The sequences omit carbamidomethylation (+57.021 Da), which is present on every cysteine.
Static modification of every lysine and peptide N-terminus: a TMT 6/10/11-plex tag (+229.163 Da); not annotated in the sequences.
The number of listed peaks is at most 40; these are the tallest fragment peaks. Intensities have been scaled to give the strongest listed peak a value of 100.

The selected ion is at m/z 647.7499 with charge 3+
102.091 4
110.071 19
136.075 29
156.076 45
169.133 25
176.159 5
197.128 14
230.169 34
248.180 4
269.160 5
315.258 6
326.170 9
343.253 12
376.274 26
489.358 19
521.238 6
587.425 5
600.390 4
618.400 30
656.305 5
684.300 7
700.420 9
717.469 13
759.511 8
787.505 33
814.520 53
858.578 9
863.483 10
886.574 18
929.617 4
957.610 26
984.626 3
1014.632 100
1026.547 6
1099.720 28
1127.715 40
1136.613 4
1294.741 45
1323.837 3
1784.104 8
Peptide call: KAEVAGLPVELK
Reliability: firm, 99%
Formula: C81[13C]12H160N17[15N]3O23; Calculated monoisotopic mass: 1940.2279 Da; Explained intensity: 69%; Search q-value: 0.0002; Protein match: RRM domain-containing protein (NEMVEDRAFT_v1g101837, A7S2H6); Residues: 164-175; Organism: Nematostella vectensis
Peak assignments: 376.274 -> y1 +K | 489.358 -> y2 +L | 618.400 -> y3 +E | 717.469 -> y4 +V | 814.520 -> y5 +P | 984.626 -> y7 +GL | 587.425 -> b1 +K | 787.505 -> b3 +AE | 886.574 -> b4 +V | 957.610 -> b5 +A | 1014.632 -> b6 +G | 1127.715 -> b7 +L | 1323.837 -> b9 +PV | 600.390 -> y3-18 | 759.511 -> a3 | 858.578 -> a4 | 929.617 -> a5 | 1099.720 -> a7 | 169.133 -> internal PV-28 | 197.128 -> internal PV | 326.170 -> internal PVE | 230.169 -> cleaved tag

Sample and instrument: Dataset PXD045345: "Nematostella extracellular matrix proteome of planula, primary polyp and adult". Sample source (organism): Nematostella vectensis. The peptides result from digestion with trypsin. The spectra were recorded on Q Exactive.